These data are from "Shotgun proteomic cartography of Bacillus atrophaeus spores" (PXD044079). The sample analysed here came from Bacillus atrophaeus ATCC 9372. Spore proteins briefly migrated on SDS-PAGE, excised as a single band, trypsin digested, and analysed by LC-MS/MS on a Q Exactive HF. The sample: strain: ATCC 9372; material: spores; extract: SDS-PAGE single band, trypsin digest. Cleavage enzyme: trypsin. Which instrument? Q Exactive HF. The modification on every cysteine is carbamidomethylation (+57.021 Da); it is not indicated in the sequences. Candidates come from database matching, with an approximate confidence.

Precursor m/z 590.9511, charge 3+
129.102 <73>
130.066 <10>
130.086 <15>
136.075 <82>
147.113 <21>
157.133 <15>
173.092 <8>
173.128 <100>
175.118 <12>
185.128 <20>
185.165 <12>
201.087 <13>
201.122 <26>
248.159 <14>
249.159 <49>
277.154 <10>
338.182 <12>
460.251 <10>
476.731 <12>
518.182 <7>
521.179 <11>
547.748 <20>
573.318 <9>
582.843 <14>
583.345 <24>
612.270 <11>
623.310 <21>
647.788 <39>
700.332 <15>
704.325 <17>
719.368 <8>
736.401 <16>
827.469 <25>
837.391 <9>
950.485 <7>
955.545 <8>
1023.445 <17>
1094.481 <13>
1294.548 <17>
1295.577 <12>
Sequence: SLYIAEAGEHAMSYTK
Chance of being right: 99%
Modifications: none | Calculated mass: 1769.8294 Da | Error: +1.1 ppm | Explained intensity: 73% | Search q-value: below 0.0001 | Source protein: Hydrolase (BATR1942_10110, A0ABM5LYV6) | Precursor neutral mass: 1769.831 Da | Stretches of unproven order: S1-L2, G8-E9, A11-Y14
Fragment annotation:
- 147.113: y1
- 248.159: y2
- 700.332: y6
- 837.391: y7
- 1023.445: y9
- 1094.481: y10
- 547.748: y10²⁺
- 612.270: y11²⁺
- 1294.548: y12
- 647.788: y12²⁺
- 704.325: y13²⁺
- 201.122: b2
- 129.102: y1-H2O
- 130.086: y1-NH3
- 173.128: a2
- 157.133: int. IA-CO
- 173.092: int. AE-CO
- 185.128: int. IA
- 201.087: int. AE
- 249.159: int. LY-CO
- 277.154: int. LY
- 136.075: immonium Y